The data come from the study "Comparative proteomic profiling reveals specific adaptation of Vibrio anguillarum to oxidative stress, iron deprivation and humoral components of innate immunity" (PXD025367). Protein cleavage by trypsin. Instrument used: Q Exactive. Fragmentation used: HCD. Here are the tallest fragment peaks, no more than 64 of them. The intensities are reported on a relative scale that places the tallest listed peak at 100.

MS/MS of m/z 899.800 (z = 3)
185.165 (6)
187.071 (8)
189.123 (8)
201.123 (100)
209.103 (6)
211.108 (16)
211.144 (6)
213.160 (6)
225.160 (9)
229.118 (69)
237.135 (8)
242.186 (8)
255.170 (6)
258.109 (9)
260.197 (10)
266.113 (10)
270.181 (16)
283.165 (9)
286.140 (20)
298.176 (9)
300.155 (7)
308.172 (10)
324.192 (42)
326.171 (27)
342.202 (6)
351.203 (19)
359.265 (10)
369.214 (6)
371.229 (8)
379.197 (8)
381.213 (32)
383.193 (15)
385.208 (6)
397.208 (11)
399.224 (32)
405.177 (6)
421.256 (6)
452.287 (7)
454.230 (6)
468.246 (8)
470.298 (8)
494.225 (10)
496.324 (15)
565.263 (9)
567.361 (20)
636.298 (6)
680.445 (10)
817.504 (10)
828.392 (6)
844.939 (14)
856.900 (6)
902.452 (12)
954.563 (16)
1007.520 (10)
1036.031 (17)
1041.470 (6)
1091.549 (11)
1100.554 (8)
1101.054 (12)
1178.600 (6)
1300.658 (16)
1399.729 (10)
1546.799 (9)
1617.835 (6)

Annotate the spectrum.
y2 260.197, y3 359.265, y4 496.324, y5 567.361, y6 680.445, y7 817.504, y8 954.563, y11 1300.658, y12 1399.729, y13 1546.799, y14 1617.835, y15 2+ 844.939, y16 2+ 902.452, y18 2+ 1007.520, y19 2+ 1036.031, y20 2+ 1100.554, y22 2+ 1178.600, b2 229.118, b3 342.202, b4 399.224, y2-H2O 242.186, y20-H2O 2+ 1091.549, b2-H2O 211.108, b3-H2O 324.192, b4-H2O 381.213, a2 201.123, a4 371.229, int. VL-CO 185.165, int. EG 187.071, int. AH 209.103, int. PI 211.144, int. VL 213.160, int. HV 237.135, int. DAA 258.109, int. VLG 270.181, int. GVE 286.140, int. IDA 300.155, int. AHV 308.172, int. PID 326.171, int. VEGP 383.193, int. EGPI 397.208, int. DAAF 405.177, int. IAHV 421.256, int. PIDAA 468.246, y20 2+ M+1 1101.054

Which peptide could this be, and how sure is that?
EVLGVEGPIDAAFVCQDHHIAHVIK
Confidence: secure

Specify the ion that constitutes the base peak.
For m/z 201.123, the assignment is a2: the first 2 residues (EV), charge 1+, minus CO.

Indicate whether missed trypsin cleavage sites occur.
No missed sites.